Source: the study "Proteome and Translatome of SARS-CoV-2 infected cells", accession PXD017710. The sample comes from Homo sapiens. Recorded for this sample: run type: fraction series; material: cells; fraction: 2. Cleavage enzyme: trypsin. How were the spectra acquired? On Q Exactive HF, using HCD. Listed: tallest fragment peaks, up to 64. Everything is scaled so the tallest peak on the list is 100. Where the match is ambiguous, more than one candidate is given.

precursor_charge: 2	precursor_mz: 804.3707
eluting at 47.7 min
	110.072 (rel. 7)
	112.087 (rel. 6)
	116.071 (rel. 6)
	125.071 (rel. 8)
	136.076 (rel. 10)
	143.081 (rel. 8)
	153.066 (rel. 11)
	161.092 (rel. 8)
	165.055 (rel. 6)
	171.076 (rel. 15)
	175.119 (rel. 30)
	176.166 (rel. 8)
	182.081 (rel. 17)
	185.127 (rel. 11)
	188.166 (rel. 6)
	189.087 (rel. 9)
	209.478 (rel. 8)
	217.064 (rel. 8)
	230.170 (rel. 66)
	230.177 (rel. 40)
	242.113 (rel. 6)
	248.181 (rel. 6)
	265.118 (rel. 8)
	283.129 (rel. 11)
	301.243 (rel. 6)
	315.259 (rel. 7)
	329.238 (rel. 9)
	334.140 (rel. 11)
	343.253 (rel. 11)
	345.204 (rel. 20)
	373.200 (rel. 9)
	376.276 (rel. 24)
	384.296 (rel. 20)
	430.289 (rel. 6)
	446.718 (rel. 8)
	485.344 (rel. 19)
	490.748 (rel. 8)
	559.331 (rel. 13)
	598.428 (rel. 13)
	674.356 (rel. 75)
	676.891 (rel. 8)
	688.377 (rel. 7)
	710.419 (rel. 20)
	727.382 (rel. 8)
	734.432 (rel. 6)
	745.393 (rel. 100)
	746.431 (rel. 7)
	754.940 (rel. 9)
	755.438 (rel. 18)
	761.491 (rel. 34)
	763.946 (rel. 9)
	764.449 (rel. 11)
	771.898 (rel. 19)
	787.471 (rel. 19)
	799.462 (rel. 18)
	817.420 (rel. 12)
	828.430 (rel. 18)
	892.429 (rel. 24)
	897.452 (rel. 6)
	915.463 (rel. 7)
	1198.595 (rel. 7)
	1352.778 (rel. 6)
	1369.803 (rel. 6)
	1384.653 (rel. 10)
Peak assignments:
m/z 136.076: imm Y
m/z 182.081: y1
m/z 230.170: tag ion
m/z 265.118: y2-H2O
m/z 283.129: y2
m/z 315.259: a1
m/z 343.253: b1
m/z 430.289: b2
m/z 559.331: b3
m/z 674.356: b4
m/z 727.382: b5-H2O
m/z 745.393: b5
m/z 828.430: b6-CH4SO
m/z 892.429: b6
m/z 915.463: b7-CH4SO
Matches:
* (tmt)-ISEDAM(ox)STASSTY - 99%
PTMs: a TMT 6/10/11-plex tag on the N-terminus and oxidation on M6
Elemental formula: C63[13C]4H107N14[15N]O28S
Calculated mass: 1606.7235 Da
Intensity explained: 39%
Bond coverage: 8 of 12
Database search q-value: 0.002
Protein's organism: Homo sapiens
Precursor neutral mass: 1606.727 Da
Order not shown by the fragments: S7-S11